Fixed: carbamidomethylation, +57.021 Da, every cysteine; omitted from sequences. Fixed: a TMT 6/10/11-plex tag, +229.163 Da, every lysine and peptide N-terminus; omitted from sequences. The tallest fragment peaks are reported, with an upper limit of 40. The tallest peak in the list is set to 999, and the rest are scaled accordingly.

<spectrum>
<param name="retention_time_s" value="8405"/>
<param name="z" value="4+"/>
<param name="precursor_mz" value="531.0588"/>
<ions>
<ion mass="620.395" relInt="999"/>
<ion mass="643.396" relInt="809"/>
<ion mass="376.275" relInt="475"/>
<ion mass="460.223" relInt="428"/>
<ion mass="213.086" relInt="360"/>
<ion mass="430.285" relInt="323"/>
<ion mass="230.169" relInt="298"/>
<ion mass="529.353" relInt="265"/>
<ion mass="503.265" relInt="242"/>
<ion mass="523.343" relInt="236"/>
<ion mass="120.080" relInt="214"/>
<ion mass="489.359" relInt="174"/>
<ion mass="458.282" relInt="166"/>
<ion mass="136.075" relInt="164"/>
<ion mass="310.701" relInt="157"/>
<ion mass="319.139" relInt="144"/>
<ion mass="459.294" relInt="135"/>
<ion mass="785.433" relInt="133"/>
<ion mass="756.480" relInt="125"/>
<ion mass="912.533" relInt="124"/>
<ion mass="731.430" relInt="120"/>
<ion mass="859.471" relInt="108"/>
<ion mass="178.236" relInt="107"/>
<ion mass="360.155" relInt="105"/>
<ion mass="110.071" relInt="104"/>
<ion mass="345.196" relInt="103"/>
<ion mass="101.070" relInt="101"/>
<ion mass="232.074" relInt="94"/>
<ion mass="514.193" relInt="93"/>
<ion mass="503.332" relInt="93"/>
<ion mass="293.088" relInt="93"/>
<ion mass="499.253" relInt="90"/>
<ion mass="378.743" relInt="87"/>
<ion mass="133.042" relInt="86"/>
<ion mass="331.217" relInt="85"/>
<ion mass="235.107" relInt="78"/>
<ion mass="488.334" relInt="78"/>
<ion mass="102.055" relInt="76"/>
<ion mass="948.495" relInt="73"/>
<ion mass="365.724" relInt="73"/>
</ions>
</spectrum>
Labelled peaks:
| m/z | ion |
|---|---|
| 376.275 | y1 +K |
| 523.343 | y2 +F |
| 620.395 | y3 +P |
| 310.701 | y3(2+) |
| 331.217 | b1 +T |
| 430.285 | b2 +V |
| 529.353 | b3 +V |
| 643.396 | b4 +N |
| 756.480 | b5 +I |
| 731.430 | y4-NH3 |
| 458.282 | y6-NH3(2+) |
| 912.533 | b7-H2O |
| 232.074 | internal CA |
| 101.070 | Imm-Q |
| 120.080 | Imm-F |
| 133.042 | Imm-C(cam) |
| 230.169 | tag ion |
Best candidate: TVVNISSVCALQPFK
Confidence in the match: high
Also possible: nothing close
Elemental formula: C90[13C]8H163N21[15N]2O26S; Calculated monoisotopic mass: 2120.2069 Da; Error: -0.4 ppm; Backbone bonds with an ion: 8 of 14; Species: Felis catus; Precursor neutral mass: 2120.206 Da; Stretches of unproven order: S6-Q12

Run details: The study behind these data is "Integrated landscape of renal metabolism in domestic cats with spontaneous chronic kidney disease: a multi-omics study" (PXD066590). The material is from Felis catus. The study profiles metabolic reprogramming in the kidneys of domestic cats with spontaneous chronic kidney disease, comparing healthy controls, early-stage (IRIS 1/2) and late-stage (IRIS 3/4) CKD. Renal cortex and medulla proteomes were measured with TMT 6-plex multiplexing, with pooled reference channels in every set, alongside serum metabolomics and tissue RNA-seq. Sample conditions: material: kidney cortex. The sample was digested using trypsin. The peptides were measured on Orbitrap Fusion Lumos.